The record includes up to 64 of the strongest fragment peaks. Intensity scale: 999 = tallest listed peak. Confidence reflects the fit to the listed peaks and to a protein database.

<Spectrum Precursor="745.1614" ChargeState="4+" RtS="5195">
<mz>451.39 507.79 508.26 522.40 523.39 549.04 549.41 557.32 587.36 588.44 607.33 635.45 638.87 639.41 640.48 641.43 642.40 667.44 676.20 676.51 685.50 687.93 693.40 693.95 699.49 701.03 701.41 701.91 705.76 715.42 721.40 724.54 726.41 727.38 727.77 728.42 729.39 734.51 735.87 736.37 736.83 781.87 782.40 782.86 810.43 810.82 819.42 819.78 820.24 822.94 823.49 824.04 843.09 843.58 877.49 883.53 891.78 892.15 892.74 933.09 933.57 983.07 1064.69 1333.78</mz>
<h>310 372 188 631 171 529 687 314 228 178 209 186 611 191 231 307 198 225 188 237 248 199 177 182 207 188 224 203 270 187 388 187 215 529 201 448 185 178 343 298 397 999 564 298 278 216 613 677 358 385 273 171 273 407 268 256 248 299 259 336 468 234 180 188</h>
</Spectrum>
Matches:
#1 [iTRAQ8plex]-EDGN[Deamidated]GVHVVK[iTRAQ8plex]PGDTVNDIAK[iTRAQ8plex], fairly confident
Modified residues: an iTRAQ 8-plex tag on the N-terminus, deamidation on N4, an iTRAQ 8-plex tag on K10 and an iTRAQ 8-plex tag on K20 | Formula: C108[13C]21H213N34[15N]3O42 | Calculated monoisotopic mass: 2976.6284 Da | Explained intensity: 43% | Protein: Immunoglobulin G-binding protein A (spa, P38507) | Location: 409-428 | Species: Staphylococcus aureus
What each peak is: y1 (451.39); b7^2+ (507.79); y2 (522.40); y2 isotope (523.39); b10^3+ (549.04); b2 (549.41); b8^2+ (557.32); y3 (635.45); b13^3+ (638.87); y10^2+ (667.44); a4 (693.40); y14^3+ (701.41); b15^3+ (705.76); b4 (721.40); b17^3+ (781.87); y18^3+ (810.82); b18^3+ (819.78); b10^2+ (822.94); b6 (877.49); y11^2+ (883.53); y12^2+ (933.09); y7 (1064.69); y10 (1333.78)

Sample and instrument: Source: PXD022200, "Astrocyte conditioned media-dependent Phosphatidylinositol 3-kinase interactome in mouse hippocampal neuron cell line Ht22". Sample species: Mus musculus. Light formalin crosslinking, p85 PI3K immunoprecipitation, urea denaturation, TCEP/4-vinylpyridine, trypsin digest, iTRAQ 8plex, pooled; C18 pH 2 cleanup plus high-pH RP fractions; 260-min nano-LC C18, Orbitrap Fusion SPS-MS3 reporter quantification. Conditions of this sample: strain: Ht22; material: cells; extract: PI3K p85 immunoprecipitate; mixed channels: astrocyte conditioned media x3, cell-free media x3, blocking-peptide negative control. Cleavage enzyme: trypsin. Acquired on Orbitrap Fusion with CID. MS2 resolution: low (0.5 m/z tolerance).